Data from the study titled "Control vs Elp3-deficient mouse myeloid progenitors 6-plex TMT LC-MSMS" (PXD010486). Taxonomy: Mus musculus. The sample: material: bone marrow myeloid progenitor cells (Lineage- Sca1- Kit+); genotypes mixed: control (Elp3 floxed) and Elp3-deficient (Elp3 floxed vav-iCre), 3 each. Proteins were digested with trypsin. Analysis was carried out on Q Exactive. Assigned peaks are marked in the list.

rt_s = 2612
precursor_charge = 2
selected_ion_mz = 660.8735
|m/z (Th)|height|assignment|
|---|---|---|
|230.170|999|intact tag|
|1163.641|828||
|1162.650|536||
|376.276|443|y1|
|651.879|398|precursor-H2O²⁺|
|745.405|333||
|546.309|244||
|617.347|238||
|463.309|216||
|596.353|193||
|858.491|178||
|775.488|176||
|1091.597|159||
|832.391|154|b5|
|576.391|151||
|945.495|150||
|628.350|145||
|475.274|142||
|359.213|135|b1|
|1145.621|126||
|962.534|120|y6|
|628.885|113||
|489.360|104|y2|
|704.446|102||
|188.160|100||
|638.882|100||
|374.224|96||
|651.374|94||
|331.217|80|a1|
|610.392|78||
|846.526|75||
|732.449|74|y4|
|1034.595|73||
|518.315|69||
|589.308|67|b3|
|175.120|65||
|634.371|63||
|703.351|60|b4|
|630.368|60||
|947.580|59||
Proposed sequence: [+229.1629]-ETENELK[+229.1629]
Confidence: almost certain
Could also be: nothing close
Chemical formula: C51[13C]8H99N11[15N]2O20
Theoretical neutral mass: 1319.7338 Da
Error: -1.1 ppm
Backbone bonds with an ion: 5 of 6
Residues the ladder does not order: T2-E3
Apparently also in the isolation window: [+229.1629]-GSTAAQLSK[+229.1629] (2+, m/z 660.90): 374.224: b2; 463.309: y2; 475.274: b3; 546.309: b4; 576.391: y3; 617.347: b5; 745.405: b6; 775.488: y5; 846.526: y6; 858.491: b7; 947.580: y7